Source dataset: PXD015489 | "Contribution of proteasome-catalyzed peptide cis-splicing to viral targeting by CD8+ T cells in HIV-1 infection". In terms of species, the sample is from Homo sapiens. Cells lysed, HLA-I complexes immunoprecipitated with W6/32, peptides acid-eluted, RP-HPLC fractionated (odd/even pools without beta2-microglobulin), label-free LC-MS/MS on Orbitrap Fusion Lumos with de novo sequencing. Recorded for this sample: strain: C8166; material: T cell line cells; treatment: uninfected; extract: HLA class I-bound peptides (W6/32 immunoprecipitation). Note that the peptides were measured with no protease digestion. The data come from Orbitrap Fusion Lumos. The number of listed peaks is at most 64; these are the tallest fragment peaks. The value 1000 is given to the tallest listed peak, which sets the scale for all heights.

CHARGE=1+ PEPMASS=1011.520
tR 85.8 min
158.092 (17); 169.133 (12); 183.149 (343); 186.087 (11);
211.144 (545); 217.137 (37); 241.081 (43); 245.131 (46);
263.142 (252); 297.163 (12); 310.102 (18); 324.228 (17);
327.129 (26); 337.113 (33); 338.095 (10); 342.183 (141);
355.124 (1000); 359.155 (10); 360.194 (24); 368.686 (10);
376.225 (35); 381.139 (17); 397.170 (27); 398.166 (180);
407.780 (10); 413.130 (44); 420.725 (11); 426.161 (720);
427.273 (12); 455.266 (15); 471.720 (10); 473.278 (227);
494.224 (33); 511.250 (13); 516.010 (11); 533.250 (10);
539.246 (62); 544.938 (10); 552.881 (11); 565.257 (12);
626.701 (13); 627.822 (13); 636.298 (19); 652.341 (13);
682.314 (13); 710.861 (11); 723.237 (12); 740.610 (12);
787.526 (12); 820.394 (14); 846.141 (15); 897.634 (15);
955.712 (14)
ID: (-17.03)-QENALPLML - 99%
Molecular formula: C45H74N10O14S
Explained intensity: 87%
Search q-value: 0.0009
From protein: ATP-dependent RNA helicase DDX19B (DDX19B, Q9UMR2)
Residues: 119-127
Species: Homo sapiens
Explained peaks:
* 263.14 = y2
* 376.23 = y3
* 473.28 = y4
* 241.08 = b2
* 355.12 = b3
* 426.16 = b4
* 539.25 = b5
* 636.30 = b6
* 245.13 = y2-H2O
* 455.27 = y4-H2O
* 327.13 = a3
* 398.17 = a4
* 511.25 = a5
* 158.09 = NA-CO internal
* 183.15 = LP-CO internal
* 186.09 = NA internal
* 211.14 = LP internal
* 324.23 = LPL internal
* 342.18 = PLM internal